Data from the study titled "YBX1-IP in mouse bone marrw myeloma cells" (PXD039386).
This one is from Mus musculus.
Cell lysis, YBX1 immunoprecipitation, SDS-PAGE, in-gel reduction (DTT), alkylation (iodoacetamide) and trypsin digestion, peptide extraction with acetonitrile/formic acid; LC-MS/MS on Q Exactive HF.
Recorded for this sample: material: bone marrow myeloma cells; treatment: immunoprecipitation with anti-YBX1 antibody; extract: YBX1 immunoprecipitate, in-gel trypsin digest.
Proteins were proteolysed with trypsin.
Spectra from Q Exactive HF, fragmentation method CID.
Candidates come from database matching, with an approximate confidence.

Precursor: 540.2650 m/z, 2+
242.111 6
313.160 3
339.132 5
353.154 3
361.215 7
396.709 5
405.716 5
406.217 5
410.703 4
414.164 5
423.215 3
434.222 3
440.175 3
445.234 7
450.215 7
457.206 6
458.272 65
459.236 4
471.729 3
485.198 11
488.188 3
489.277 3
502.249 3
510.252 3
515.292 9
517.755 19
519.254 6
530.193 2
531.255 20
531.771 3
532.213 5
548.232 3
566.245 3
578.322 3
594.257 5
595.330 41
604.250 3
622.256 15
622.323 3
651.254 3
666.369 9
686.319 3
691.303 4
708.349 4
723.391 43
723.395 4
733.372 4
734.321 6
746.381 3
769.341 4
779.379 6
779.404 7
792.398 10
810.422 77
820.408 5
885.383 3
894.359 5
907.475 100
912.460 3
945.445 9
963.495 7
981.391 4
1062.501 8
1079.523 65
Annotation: a2 = 242.11, b3-H2O = 339.13, y3 = 361.22, y8-H2O++ = 396.71, y8++ = 405.72, b4 = 414.16, y9-H2O++ = 445.23, a5 = 457.21, y4 = 458.27, b5 = 485.20, precursor-H2O++ = 531.26, y5 = 595.33, b6-H2O = 604.25, b6 = 622.26, y6 = 666.37, y7 = 723.39, y8 = 810.42, y9 = 907.48, precursor = 1079.52
Top candidate: D(cam)PSGAHPSVR
Reliability: 0.45
Runners-up: (cam)-DPSGAHPSVR - 0.40
Protein: KH domain-containing, RNA-binding, signal transduction-associated protein 1 (Khdrbs1, Q60749) | Position in protein: 22-31 | Protein's organism: Mus musculus